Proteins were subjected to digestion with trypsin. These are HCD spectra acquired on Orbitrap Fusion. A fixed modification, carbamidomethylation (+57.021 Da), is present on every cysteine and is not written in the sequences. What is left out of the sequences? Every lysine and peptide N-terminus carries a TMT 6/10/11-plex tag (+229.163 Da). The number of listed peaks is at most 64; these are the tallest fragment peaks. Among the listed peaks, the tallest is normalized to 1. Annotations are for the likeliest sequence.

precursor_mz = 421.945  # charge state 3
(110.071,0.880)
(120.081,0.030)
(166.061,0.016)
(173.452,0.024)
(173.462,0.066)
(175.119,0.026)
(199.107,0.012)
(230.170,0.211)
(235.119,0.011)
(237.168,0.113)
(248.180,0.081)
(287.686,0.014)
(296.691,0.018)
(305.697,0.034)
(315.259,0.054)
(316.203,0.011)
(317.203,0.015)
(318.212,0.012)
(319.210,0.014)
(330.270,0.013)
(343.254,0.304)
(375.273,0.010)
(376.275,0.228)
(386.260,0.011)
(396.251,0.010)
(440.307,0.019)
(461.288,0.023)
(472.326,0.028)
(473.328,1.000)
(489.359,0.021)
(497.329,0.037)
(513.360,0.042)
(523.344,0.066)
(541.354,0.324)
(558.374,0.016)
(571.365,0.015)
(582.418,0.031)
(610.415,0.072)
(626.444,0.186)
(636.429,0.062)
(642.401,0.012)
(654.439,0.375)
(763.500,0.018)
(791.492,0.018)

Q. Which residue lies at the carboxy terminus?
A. The residue is lysine (K).

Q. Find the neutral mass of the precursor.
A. Applying (m/z − 1.00728) × 3 yields 1262.813 Da.

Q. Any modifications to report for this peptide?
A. Modifications to report: none.

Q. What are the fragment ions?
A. y2 (473.33); immonium H (110.07); b4 (654.44); b3 (541.35); b1 (343.25); y1 (376.28); intact tag (230.17); a4 (626.44); y2(2+) (237.17); b3-18 (523.34); b4-18 (636.43); a1 (315.26); a3 (513.36); y3(2+) (305.70); y6(2+) (461.29); b2 (440.31); b5 (791.49); a5 (763.50); int(PT) (199.11); int(HP) (235.12); b5(2+) (396.25)

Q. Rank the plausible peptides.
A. LPTLHPK
ID confidence: 0.99

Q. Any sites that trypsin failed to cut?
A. It has none.

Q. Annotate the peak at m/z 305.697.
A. m/z: 305.697 | Ion: y3(2+) | Description: the last 3 residues (HPK), charge 2+